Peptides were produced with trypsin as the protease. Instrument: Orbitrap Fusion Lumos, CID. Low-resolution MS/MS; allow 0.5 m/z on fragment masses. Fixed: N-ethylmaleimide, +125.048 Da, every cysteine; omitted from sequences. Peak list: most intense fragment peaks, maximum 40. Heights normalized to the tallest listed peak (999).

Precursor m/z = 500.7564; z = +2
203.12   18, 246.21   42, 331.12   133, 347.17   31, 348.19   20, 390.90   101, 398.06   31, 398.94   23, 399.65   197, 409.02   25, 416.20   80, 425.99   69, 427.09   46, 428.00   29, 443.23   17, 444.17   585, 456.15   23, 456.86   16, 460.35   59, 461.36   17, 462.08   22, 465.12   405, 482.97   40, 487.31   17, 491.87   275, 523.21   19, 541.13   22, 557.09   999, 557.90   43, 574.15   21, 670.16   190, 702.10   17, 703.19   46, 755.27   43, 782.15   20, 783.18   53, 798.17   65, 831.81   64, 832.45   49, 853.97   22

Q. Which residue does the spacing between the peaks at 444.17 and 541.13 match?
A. The gap equals 96.96 and corresponds to proline (P), which has a residue mass of 97.05.

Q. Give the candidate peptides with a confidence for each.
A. SDQLPDVAR, probability 0.99

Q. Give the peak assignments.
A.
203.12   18 ?, 246.21   42 y2, 331.12   133 b3, 347.17   31 ?, 348.19   20 ?, 390.90   101 y7-H2O²⁺, 398.06   31 ?, 398.94   23 ?, 399.65   197 y7²⁺, 409.02   25 ?, 416.20   80 a4, 425.99   69 ?, 427.09   46 ?, 428.00   29 ?, 443.23   17 ?, 444.17   585 b4, 456.15   23 ?, 456.86   16 ?, 460.35   59 y4, 461.36   17 y4+i, 462.08   22 ?, 465.12   405 ?, 482.97   40 ?, 487.31   17 ?, 491.87   275 p-H2O²⁺, 523.21   19 b5-H2O, 541.13   22 b5, 557.09   999 y5, 557.90   43 y5+i, 574.15   21 ?, 670.16   190 y6, 702.10   17 ?, 703.19   46 ?, 755.27   43 b7, 782.15   20 ?, 783.18   53 ?, 798.17   65 ?, 831.81   64 ?, 832.45   49 ?, 853.97   22 ?

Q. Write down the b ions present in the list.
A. b3, b4, b5 and b7.